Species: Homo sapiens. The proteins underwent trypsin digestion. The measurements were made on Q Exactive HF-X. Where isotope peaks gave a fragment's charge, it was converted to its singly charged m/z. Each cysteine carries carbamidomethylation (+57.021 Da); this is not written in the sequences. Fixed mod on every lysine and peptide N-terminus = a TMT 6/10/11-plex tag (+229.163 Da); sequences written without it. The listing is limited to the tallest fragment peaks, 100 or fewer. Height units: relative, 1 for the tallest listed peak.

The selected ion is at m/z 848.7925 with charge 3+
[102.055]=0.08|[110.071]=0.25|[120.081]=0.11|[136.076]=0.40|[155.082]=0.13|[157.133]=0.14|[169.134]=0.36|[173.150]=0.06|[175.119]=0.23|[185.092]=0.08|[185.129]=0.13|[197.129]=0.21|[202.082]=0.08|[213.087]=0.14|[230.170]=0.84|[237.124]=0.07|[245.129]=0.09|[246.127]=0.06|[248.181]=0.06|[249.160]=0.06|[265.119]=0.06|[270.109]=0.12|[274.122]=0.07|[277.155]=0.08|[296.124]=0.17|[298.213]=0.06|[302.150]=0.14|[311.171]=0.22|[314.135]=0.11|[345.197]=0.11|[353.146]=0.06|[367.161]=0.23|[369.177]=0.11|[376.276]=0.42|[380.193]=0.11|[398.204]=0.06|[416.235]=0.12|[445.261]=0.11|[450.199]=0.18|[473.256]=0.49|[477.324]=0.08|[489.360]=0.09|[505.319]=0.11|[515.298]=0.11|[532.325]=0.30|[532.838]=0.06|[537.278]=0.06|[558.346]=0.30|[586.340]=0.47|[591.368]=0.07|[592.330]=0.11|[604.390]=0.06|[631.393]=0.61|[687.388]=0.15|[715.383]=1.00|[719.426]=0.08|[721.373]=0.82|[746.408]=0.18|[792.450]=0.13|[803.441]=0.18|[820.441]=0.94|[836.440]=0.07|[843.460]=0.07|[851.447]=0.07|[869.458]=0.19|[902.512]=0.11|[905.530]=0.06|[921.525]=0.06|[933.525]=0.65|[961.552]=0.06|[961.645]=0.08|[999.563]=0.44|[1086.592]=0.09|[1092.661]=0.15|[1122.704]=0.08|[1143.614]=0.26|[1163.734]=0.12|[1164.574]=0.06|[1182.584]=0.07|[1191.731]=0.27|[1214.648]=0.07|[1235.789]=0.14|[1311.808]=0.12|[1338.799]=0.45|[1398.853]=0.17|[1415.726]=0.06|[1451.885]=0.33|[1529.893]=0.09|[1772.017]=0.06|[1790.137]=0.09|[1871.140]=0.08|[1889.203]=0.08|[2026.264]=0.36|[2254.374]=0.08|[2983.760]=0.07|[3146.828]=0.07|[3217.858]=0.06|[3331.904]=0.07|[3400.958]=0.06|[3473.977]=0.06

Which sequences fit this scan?
NTFEVIPVNSAGSPVGDVPFIR, 99%

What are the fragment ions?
{"175.119": "y1", "532.325": "y4", "631.393": "y5", "803.441": "y7", "902.512": "y8", "999.563": "y9", "1086.592": "y10", "1143.614": "y11", "1214.648": "y12", "1415.726": "y14", "445.261": "b2", "592.330": "b3", "721.373": "b4", "820.441": "b5", "933.525": "b6", "515.298": "y4-17", "792.450": "a5", "905.530": "a6", "311.171": "internal PVN", "369.177": "internal PVGD", "398.204": "internal PVNS", "102.055": "immonium E", "120.081": "immonium F", "230.170": "intact tag"}

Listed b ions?
b2, b3, b4, b5 and b6.